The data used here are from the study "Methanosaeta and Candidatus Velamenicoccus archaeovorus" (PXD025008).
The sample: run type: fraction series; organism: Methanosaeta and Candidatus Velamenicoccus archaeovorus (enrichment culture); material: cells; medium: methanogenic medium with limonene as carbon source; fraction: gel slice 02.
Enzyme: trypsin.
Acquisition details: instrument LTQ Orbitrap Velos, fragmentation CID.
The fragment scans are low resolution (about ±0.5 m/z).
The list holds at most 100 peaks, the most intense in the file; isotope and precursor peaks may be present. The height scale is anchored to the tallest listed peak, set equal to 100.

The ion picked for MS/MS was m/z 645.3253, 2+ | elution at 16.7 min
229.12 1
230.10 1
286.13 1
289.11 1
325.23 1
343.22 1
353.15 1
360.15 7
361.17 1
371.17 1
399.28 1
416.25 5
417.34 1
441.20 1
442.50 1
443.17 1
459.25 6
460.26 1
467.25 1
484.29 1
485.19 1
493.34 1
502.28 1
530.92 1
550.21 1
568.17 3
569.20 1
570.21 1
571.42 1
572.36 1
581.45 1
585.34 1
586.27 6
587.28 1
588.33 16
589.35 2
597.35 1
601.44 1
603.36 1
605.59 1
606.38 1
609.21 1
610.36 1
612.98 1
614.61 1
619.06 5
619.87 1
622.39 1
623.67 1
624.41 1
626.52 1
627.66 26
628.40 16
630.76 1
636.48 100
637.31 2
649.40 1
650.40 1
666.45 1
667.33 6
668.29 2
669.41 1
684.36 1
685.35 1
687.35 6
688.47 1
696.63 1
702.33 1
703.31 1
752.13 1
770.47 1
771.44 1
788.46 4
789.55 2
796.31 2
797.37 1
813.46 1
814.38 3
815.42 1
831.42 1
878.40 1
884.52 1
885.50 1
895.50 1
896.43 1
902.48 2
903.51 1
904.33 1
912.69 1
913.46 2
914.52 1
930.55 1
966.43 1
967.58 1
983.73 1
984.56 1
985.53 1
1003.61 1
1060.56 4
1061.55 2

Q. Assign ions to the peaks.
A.
459.25: y4
588.33: y5 +E
687.35: y6 +V
788.46: y7 +T
1060.56: y10 +GTN
586.27: b6-17
814.38: b8-17
913.46: b9-17
636.48: prec-18^2+
460.26: y4 isotope
587.28: b6-17 isotope
589.35: y5 isotope
688.47: y6 isotope
789.55: y7 isotope
815.42: b8-17 isotope
914.52: b9-17 isotope
1061.55: y10 isotope

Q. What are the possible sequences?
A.
  QTGTNTVEVANR (confident)

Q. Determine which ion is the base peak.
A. m/z 636.48 represents prec-18^2+, namely the whole peptide after loss of water.